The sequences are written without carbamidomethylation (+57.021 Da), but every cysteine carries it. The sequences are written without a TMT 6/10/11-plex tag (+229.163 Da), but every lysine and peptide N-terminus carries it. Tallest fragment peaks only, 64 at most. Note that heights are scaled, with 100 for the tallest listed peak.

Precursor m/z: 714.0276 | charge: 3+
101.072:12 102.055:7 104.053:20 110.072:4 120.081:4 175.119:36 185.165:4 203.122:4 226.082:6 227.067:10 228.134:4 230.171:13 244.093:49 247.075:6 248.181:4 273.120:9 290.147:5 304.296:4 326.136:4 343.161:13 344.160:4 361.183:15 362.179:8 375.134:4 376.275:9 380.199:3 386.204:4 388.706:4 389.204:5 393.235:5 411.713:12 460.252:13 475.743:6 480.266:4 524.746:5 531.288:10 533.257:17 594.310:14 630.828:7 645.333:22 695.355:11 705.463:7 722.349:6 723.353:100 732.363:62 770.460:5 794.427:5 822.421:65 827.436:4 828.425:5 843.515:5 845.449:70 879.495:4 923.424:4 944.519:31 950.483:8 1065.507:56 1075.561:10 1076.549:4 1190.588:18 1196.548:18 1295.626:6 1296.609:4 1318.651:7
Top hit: YSNEVQDMVLSNAVADR [confident, 99%]
Formula: C87[13C]4H147N24[15N]O32S | Calculated mass: 2139.0469 Da | Share of listed intensity explained: 83% | Cleavages seen: 16 of 16 | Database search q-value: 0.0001
Peak labels:
723.353	b4
845.449	y8
822.421	b5
732.363	y7
1065.507	b7
244.093	int NE
175.119	y1
944.519	y9
645.333	y6
104.053	Imm-M
1190.588	y11
1196.548	b8
361.183	y3
594.310	b3
460.252	y4
343.161	int NEV
230.171	tag ion
101.072	Imm-Q
695.355	a4
531.288	y5
1075.561	y10
273.120	y2-NH3
950.483	b6
102.055	Imm-E
1318.651	y12
1295.626	b9
226.082	int NE-H2O
247.075	int DM
393.235	b1
828.425	y8-NH3
794.427	a5
290.147	y2
827.436	y8-H2O
344.160	y3-NH3
375.134	int QDM
480.266	b2
386.204	int LSNA
228.134	int VQ

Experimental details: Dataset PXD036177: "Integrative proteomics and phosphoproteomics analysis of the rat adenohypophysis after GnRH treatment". Species sampled: Rattus norvegicus. Experimental condition: material: adenohypophysis; multiplexed conditions: negative control and GnRH (gonadorelin) treated. For digestion, trypsin was used. Which instrument and fragmentation? Q Exactive HF and HCD.